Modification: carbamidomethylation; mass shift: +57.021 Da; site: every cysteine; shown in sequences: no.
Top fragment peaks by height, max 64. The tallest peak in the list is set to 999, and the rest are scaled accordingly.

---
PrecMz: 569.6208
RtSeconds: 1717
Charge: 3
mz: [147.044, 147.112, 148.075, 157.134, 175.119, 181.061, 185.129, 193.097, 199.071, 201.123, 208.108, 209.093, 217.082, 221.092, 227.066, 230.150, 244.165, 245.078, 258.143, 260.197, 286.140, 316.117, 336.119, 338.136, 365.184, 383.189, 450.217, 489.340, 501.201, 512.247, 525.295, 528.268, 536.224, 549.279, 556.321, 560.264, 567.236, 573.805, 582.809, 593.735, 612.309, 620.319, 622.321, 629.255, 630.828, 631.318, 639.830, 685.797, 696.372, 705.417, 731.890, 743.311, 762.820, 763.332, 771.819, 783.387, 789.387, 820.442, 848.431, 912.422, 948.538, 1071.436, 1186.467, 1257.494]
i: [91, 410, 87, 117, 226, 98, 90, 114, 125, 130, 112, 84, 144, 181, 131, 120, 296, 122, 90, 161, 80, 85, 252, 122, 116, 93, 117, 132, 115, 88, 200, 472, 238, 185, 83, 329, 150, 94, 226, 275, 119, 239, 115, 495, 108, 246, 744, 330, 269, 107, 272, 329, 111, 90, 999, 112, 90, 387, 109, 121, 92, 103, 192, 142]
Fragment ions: y1 at 147.112; a2 at 217.082; b2-H2O at 227.066; b2 at 245.078; y2 at 260.197; b3 at 316.117; y4 at 489.340; y9++ at 525.295; y10-H2O++ at 573.805; y10++ at 582.809; y11-H2O++ at 630.828; y11-NH3++ at 631.318; y11++ at 639.830; y12++ at 696.372; y6 at 705.417; y13++ at 731.890; y7 at 820.442; y8 at 948.538
Rank 1: EDALNDTKDSETKLK, probability 99%
Modified residues: none | Formula: C70H119N19O30 | Precursor error: +2.1 ppm | Share of listed intensity explained: 32% | Source protein: Clusterin (CLU, A0A6J2DAG9) | Stretches of unproven order: E1-D2, S10-E11, T12-K13

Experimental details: The sample was taken from Zalophus californianus. Sample conditions: material: cerebrospinal fluid; setting: stranded animals in rehabilitation, collected post-mortem. Protease for the digest: trypsin. MS/MS acquired on Orbitrap Fusion Lumos.